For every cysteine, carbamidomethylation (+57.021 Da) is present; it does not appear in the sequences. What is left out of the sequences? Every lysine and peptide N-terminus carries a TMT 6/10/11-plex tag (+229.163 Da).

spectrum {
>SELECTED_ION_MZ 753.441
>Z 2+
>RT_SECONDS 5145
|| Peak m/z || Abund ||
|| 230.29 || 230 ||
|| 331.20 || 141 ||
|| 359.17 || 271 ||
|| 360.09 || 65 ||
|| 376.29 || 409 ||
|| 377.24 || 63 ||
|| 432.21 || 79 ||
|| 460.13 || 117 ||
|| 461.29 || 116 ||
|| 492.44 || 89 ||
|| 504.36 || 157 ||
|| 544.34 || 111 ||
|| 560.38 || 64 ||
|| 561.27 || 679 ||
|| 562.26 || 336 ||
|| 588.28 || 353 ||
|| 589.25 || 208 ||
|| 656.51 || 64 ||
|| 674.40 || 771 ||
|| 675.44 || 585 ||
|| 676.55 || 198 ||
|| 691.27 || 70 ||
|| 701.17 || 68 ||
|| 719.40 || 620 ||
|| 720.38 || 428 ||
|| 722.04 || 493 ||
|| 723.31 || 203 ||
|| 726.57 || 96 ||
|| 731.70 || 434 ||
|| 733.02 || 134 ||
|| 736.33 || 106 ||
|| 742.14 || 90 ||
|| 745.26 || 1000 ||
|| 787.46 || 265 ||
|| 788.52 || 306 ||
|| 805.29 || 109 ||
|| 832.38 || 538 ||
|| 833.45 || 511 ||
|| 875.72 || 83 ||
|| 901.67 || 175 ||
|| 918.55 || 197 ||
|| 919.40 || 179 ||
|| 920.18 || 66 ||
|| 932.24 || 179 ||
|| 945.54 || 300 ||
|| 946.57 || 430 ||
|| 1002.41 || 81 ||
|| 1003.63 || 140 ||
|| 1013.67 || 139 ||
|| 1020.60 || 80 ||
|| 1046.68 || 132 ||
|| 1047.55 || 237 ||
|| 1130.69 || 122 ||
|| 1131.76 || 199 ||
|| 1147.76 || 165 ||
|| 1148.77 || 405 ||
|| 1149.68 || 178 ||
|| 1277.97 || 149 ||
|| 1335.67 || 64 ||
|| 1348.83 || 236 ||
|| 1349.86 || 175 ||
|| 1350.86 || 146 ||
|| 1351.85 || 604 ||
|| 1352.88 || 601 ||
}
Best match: ETQMILGQK, near certain, 99%
Modified residues: only the fixed ones
Molecular formula: C60[13C]8H118N14[15N]2O19S
Explained intensity: 39%
Bond coverage: 8 of 8
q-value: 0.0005
Organism: Paratrimastix pyriformis
Measured neutral mass: 1504.867 Da
Order not fixed by the main ion series: none
Peak labels: 376.29: y1, 504.36: y2, 561.27: y3, 674.40: y4, 787.46: y5, 918.55: y6, 1046.68: y7, 1147.76: y8, 359.17: b1, 460.13: b2, 588.28: b3, 719.40: b4, 832.38: b5, 945.54: b6, 1002.41: b7, 544.34: y3-NH3, 656.51: y4-H2O, 701.17: b4-H2O, 331.20: a1, 432.21: a2, 560.38: a3, 691.27: a4, 1130.69: b8 or y8-NH3, 360.09: b1 M+1, 377.24: y1 M+1, 562.26: y3 M+1

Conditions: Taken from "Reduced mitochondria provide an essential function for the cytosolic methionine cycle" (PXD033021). The sample was taken from Paratrimastix pyriformis. Experimental condition: material: cells; tmt channels: differential centrifugation subcellular fractions (LOPIT). The proteins had been digested by trypsin. MS instrument: Orbitrap Fusion | fragmentation: CID. Expect fragment mass errors of up to 0.5 m/z.